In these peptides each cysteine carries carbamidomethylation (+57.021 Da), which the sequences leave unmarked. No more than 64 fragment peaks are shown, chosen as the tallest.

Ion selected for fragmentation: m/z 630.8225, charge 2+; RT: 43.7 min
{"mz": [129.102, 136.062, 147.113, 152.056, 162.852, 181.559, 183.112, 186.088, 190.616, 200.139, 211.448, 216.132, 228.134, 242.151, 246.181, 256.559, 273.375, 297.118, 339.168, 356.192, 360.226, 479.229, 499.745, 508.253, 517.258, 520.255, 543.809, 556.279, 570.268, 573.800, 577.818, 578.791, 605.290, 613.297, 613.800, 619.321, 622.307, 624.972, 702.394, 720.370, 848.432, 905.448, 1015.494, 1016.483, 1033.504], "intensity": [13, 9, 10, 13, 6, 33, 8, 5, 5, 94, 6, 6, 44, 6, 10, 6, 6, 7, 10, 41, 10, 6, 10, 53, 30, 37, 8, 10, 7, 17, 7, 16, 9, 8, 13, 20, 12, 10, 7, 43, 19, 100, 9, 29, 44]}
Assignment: NLQGQTVCNVK - 99%
Calculated monoisotopic mass: 1259.6292 Da
Backbone bonds with an ion: 10 of 10
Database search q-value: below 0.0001
From protein: MKIAA0225 protein (Nup205, Q6ZQG1)
Taxon: Mus musculus
Observed mass: 1259.630 Da
Residues the ladder does not order: none
Annotation: y1-H2O at 129.102; y1 at 147.113; QG internal at 186.088; a2 at 200.139; b2 at 228.134; LQ internal at 242.151; y2 at 246.181; b3-NH3 at 339.168; b3 at 356.192; y3 at 360.226; y9-H2O(2+) at 508.253; y9(2+) at 517.258; y4 at 520.255; y10(2+) at 573.800; y5 at 619.321; p-NH3(2+) at 622.307; y6 at 720.370; y7 at 848.432; y8 at 905.448; y9-H2O at 1015.494; y9-NH3 at 1016.483; y9 at 1033.504

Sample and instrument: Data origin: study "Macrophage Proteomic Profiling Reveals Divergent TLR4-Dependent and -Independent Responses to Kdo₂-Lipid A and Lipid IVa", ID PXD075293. The sample originates from Mus musculus. Experimental condition: strain: immortalized bone-marrow-derived macrophages (iBMDM); material: cells; genotype: wild type; treatment: Pam3CSK4 priming then transfected Kdo2-lipid A (double stimulation); time: 6 h priming then 24 h transfection. Cleaved with trypsin. Which instrument and fragmentation? LTQ Orbitrap Elite and HCD.